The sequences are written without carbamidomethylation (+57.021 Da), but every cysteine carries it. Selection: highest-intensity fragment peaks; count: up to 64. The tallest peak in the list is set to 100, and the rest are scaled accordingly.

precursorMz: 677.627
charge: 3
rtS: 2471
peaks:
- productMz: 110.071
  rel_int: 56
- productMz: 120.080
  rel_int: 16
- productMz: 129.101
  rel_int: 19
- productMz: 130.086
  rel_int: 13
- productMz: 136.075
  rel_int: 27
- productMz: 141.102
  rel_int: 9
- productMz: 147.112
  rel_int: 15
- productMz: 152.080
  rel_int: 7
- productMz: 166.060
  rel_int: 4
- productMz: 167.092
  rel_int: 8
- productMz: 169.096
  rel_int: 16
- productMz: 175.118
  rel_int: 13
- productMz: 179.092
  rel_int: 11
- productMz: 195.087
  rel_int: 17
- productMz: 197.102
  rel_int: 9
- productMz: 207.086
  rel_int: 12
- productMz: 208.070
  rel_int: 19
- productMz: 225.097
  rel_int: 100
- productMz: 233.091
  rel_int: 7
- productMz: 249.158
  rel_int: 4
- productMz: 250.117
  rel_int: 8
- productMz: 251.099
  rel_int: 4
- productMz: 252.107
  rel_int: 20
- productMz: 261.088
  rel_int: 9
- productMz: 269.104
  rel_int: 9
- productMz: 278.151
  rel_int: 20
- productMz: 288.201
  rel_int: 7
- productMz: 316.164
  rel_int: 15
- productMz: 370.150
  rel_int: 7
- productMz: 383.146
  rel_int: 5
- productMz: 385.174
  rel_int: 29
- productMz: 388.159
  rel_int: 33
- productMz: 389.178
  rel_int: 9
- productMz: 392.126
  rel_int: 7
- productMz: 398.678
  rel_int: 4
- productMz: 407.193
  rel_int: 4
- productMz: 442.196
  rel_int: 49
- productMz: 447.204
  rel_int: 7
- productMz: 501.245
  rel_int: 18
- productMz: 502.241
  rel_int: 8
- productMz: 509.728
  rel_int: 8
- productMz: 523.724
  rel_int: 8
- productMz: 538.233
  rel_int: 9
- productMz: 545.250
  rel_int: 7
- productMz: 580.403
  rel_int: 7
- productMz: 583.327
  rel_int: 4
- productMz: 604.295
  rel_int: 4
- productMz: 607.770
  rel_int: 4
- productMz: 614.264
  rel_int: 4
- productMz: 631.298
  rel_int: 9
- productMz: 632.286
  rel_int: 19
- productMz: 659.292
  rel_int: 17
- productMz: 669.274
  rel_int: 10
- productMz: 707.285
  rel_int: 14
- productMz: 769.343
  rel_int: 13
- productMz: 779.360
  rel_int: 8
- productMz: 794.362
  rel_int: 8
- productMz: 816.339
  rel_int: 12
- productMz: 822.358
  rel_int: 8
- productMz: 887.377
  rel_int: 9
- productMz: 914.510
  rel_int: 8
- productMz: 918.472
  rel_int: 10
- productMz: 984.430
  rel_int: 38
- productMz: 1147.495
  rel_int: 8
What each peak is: 147.112 is y1, 278.151 is y2, 407.193 is y3, 538.233 is y4, 669.274 is y5, 816.339 is y6, 887.377 is y7, 984.430 is y8, 1147.495 is y9, 225.097 is b2, 388.159 is b3, 501.245 is b4, 632.286 is b5, 769.343 is b6, 385.174 is b6 2+, 442.196 is b7 2+, 523.724 is b8 2+, 607.770 is b10 2+, 129.101 is y1-H2O, 130.086 is y1-NH3, 389.178 is y3-H2O, 207.086 is b2-H2O, 370.150 is b3-H2O, 197.102 is a2, 141.102 is internal PA-CO, 169.096 is internal PA, 252.107 is internal HN, 261.088 is internal ME, 269.104 is internal MH, 316.164 is internal PAF, 383.146 is internal MHN, 392.126 is internal MME, 447.204 is internal PAFM, 545.250 is internal HYLM, 707.285 is internal PAFMME, 110.071 is imm(H), 120.080 is imm(F), 136.075 is imm(Y)
Top candidate: SHYLMHNYPAFMMEMK with an M+1 precursor [90%]
PTMs: none | Elemental formula: C91H132N22O23S4 | Calculated mass: 2028.8719 Da | Intensity explained: 76% | Source protein: Retrotransposon-derived protein PEG10 (PEG10, Q86TG7) | Residues: 140-155 | Species: Homo sapiens | Observed mass: 2029.859 Da (M+1 peak) | Stretches of unproven order: S1-H2

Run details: The sample derives from Homo sapiens. The digestion used trypsin. Peptides were fragmented with HCD.